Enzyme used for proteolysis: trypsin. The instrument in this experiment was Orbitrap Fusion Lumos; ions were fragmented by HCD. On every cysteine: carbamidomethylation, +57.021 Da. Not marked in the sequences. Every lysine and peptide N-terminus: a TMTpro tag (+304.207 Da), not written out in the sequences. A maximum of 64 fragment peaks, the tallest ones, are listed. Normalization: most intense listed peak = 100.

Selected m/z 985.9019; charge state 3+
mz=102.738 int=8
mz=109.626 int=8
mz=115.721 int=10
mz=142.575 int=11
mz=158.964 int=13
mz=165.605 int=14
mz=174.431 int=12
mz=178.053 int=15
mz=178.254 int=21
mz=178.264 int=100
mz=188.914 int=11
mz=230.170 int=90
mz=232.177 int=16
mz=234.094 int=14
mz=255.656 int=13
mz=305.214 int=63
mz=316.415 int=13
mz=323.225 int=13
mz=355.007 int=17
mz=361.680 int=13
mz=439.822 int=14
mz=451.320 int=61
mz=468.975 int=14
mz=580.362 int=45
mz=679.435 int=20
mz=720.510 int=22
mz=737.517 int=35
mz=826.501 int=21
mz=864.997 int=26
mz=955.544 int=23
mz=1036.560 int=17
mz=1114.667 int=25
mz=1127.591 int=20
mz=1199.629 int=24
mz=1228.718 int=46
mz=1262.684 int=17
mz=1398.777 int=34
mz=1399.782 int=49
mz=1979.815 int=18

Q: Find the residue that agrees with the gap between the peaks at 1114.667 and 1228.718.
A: Peak-to-peak difference 114.051; matches asparagine (N), residue mass 114.043.

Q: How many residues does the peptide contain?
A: Its length is 15 residues.

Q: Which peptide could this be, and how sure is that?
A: KFTENPKAGDEFVEK [99%]

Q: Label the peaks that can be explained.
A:
305.214 → intact tag
451.320 → y1
1228.718 → b5
580.362 → y2
737.517 → b1
1114.667 → b4
955.544 → y5
826.501 → y4
1127.591 → y7
679.435 → y3
1036.560 → y13(2+)

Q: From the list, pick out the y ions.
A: y1, y2, y3, y4, y5, y7 and y13.

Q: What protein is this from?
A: Hydroxyacyl-coenzyme A dehydrogenase, mitochondrial (Hadh, Q61425), residues 81 to 95.